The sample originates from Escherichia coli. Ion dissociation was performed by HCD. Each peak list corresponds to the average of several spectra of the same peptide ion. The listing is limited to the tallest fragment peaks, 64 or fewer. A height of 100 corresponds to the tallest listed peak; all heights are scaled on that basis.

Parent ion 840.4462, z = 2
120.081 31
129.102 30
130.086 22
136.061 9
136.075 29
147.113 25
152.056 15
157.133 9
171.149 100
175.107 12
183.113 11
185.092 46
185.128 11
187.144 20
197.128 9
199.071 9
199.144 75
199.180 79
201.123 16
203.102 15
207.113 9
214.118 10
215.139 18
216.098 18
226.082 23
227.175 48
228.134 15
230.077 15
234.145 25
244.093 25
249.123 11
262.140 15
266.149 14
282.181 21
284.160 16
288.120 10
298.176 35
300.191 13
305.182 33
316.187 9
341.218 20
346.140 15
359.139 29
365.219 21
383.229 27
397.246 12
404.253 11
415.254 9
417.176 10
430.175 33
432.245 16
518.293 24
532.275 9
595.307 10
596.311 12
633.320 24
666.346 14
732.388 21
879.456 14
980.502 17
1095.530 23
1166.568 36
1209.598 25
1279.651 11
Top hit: VVTTLADTFVDNVASK [very high, 99%]
PTMs: none; Cleavages seen: 14 of 15
Ions assigned:
Imm-F 120.08
y1-H2O 129.10
y1-NH3 130.09
y1 147.11
a2 171.15
b2 199.14
y2 234.15
b3-H2O 282.18
int ADT 288.12
int TTL-H2O 298.18
b3 300.19
y3 305.18
int TTL 316.19
b4-H2O 383.23
y4 404.25
int VTTL 415.25
y5 518.29
y6 633.32
y7 732.39
y8 879.46
y9 980.50
y10 1095.53
y11 1166.57
y12 1279.65